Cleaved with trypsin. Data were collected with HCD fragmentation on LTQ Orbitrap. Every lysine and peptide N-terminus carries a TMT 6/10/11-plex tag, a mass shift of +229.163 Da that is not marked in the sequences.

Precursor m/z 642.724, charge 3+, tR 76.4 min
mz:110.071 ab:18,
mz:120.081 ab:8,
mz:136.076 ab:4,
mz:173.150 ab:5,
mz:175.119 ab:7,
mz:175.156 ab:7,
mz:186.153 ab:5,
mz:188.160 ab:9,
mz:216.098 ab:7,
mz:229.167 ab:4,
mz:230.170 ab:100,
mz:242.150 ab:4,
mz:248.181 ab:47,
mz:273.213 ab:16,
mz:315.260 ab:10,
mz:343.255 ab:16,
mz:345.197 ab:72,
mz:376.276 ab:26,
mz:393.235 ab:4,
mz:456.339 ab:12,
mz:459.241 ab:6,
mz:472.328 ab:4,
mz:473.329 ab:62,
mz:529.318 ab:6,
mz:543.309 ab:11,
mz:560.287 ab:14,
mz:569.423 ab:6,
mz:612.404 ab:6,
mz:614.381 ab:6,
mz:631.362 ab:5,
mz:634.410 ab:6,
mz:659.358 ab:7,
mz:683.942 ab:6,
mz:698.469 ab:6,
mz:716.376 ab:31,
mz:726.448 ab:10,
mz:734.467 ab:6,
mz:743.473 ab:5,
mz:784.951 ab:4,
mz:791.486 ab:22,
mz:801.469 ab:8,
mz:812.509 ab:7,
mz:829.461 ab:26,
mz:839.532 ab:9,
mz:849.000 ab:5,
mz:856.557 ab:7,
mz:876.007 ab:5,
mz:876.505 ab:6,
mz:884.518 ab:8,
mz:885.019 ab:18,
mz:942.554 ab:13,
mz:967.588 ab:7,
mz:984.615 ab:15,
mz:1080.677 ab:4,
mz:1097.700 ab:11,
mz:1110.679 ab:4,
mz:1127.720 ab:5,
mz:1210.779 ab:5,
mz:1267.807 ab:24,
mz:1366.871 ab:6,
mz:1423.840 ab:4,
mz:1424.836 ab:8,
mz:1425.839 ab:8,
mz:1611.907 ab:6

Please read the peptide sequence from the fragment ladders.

With m/z 642.724 and charge 3+, the precursor has a neutral mass of 1925.150 Da.

The y ions, taken from the C-terminus, build up from water plus a proton (19.018):
y1 376.276: +357.258 = K(+229.16)
y2 473.329: +97.053 = P
y4 743.473: +270.144 = a gap consistent with N + R
y5 856.557: +113.084 = L/I
y6 984.615: +128.058 = Q
y7 1097.700: +113.085 = L/I
y8 1210.779: +113.079 = L/I
y9 1267.807: +57.028 = G
y10 1366.871: +99.064 = V
Step from the last y ion to MH+: 559.29 = a stretch that the mass alone does not identify

Reading the b ions from the N-terminus, with a proton (1.007) as the start:
b1 345.197: +344.190 = possibly D, after taking off the terminal +229.16
b2 459.241: +114.044 = N
b3 560.287: +101.046 = T
b4 659.358: +99.071 = V
b5 716.376: +57.018 = G
b6 829.461: +113.085 = L/I
b7 942.554: +113.093 = L/I

The steps fix [344.190]NTVGLLQL[270.144]PK, where a mass stands for residues that they leave open. I and L are not distinguished.

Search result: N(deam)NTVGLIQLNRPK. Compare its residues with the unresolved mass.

Gap 344.190 -> (tmt)-N(deam) (344.190)
Gap 270.144 -> NR (270.144)
The whole peptide comes to 1925.146 Da, against 1925.150 measured.

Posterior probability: 99%
Interpreted peaks: y1 (376.276), y2 (473.329), y4 (743.473), y5 (856.557), y6 (984.615), y7 (1097.700), y8 (1210.779), y9 (1267.807), y9^2 (634.410), y10 (1366.871), y10^2 (683.942), y11^2 (734.467), y12^2 (791.486), b1 (345.197), b2 (459.241), b3 (560.287), b4 (659.358), b5 (716.376), b6 (829.461), b7 (942.554), y3-17 (612.404), y4-17 (726.448), y5-17 (839.532), y6-17 (967.588), y7-17 (1080.677), a4 (631.362), a6 (801.469), int NT (216.098), int IQ (242.150), intact tag (230.170)